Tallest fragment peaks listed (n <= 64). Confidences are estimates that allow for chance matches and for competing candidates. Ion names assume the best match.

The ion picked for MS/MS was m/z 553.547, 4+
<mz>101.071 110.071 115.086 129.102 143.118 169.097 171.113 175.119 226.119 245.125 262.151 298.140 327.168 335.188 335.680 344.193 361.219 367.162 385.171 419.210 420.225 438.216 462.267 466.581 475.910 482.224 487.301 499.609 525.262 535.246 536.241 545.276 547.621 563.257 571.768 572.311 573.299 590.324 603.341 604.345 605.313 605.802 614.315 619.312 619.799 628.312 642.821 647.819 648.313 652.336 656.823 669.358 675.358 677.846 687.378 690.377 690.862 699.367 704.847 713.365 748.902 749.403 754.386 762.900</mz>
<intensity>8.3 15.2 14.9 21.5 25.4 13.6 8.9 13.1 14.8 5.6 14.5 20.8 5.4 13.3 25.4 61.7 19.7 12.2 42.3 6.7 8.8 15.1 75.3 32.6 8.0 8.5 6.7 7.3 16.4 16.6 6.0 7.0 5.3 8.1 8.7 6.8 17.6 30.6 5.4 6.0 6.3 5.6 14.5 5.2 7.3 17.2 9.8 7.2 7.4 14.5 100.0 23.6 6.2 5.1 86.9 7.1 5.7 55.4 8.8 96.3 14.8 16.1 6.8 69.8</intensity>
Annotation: y1 +R 175.12 | y2 +S 262.15 | y3 +V 361.22 | y4 +T 462.27 | y5 +Q 590.32 | y6 +P 687.38 | y6++ 344.19 | b2 +GI 171.11 | b10++ 628.31 | b10+++ 419.21 | b11++ +G 656.82 | b11+++ 438.22 | b12++ +I 713.37 | b12+++ 475.91 | b13++ +V 762.90 | y2-NH3 245.13 | y5-H2O 572.31 | y5-NH3 573.30 | y6-H2O++ 335.19 | y6-NH3++ 335.68 | b10-H2O++ 619.31 | b10-NH3++ 619.80 | b11-H2O++ 647.82 | b11-NH3++ 648.31 | b12-NH3++ 704.85 | b13-NH3++ 754.39 | a2 143.12 | int PQ 226.12 | int PQT 327.17 | int YNRE 563.26 | immonium Q 101.07 | immonium H 110.07
Putative IDs:
* GIQEKYNREHGIVPQTVSR	0.99
Mods: none; Molecular formula: C95H155N31O30; Theoretical neutral mass: 2210.1556 Da; Explained intensity: 65%; Bond coverage: 10 of 18; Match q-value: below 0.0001; Protein match: UvrABC system protein B (uvrB, B2ULI9); Taxon: Akkermansia muciniphila

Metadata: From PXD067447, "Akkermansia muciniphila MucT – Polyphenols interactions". The analysed material came from Akkermansia muciniphila ATCC BAA-835. Conditions of this sample: strain: MucT (ATCC BAA-835); material: cells; medium: basal medium; treatment: vehicle control; time: 21 h. Digestion of the proteins employed trypsin. Spectra from Orbitrap Exploris 480, fragmentation method HCD.